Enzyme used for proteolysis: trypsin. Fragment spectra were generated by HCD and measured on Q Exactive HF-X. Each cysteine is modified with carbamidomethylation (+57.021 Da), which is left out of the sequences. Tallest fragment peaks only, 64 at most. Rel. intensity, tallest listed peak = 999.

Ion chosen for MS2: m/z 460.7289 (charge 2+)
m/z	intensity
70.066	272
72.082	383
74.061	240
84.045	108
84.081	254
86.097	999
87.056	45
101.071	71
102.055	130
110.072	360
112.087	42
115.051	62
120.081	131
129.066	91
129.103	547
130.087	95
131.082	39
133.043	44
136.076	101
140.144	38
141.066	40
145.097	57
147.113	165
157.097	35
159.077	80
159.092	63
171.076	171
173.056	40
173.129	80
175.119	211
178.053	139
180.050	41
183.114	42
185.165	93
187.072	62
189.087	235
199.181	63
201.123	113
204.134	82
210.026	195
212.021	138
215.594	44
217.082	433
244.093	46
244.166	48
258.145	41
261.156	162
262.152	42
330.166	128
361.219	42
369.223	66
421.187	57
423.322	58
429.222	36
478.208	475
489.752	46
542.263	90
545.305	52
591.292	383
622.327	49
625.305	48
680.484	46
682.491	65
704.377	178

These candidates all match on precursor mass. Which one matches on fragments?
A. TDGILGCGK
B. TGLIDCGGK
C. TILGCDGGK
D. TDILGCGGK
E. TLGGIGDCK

Candidate D.

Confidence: secure, 99%
Peaks accounted for:
| m/z | ion |
|---|---|
| 147.113 | y(1) |
| 204.134 | y(2) |
| 261.156 | y(3) |
| 421.187 | y(4) |
| 478.208 | y(5) |
| 591.292 | y(6) |
| 704.377 | y(7) |
| 217.082 | b(2) |
| 330.166 | b(3) |
| 129.103 | y(1)-H2O |
| 130.087 | y(1)-NH3 |
| 74.061 | a(1) |
| 189.087 | a(2) |
| 87.056 | int(GG-CO) |
| 115.051 | int(GG) |
| 84.081 | imm. K-NH3 |
| 86.097 | imm. L/I |
| 133.043 | imm. C(cam) |